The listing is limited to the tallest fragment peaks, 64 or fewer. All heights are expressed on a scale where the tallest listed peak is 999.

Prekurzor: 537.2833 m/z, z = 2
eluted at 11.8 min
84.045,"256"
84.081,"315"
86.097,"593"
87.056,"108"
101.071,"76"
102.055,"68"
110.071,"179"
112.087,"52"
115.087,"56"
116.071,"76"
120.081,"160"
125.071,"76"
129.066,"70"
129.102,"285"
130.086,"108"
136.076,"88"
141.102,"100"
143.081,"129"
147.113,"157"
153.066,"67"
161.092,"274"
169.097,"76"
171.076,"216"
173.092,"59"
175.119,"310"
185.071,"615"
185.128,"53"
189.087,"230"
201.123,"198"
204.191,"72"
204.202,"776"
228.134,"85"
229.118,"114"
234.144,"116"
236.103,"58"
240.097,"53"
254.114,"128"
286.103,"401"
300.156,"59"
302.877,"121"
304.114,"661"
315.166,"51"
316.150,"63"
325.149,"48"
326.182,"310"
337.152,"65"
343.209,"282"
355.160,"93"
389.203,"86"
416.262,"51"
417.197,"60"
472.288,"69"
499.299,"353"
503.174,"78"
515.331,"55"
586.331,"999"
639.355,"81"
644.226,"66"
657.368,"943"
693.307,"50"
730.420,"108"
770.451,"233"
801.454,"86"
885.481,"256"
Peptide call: TSN(+0.98)LASGVPAR
Confidence in the match: 0.99
Modifications: deamidation on N3
Chemical formula: C44H76N14O17
Precursor mass error: +0.7 ppm
Backbone bonds with an ion: 7 of 10
Fragment assignments:
86.097,imm. L/I
112.087,imm. R-NH3
141.102,int PA-CO
161.092,a(2)
169.097,int PA
171.076,b(2)-H2O
175.119,y(1)
185.128,int LA
189.087,b(2)
201.123,int N(+0.98)L-CO
229.118,int N(+0.98)L
286.103,b(3)-H2O
300.156,int N(+0.98)LA
304.114,b(3)
315.166,int ASGV
316.150,int SN(+0.98)L
326.182,y(3)-NH3
343.209,y(3)
389.203,a(4)
417.197,b(4)
499.299,y(5)
586.331,y(6)
639.355,y(7)-H2O
657.368,y(7)
770.451,y(8)
885.481,y(9)

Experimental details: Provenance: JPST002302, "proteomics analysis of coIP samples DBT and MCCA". Sample from Mus musculus. Experimental condition: genotype: wild type; treatment: IgG control pull-down. Proteolysis was carried out with trypsin. Instrument used: Q Exactive. Fragmentation used: HCD.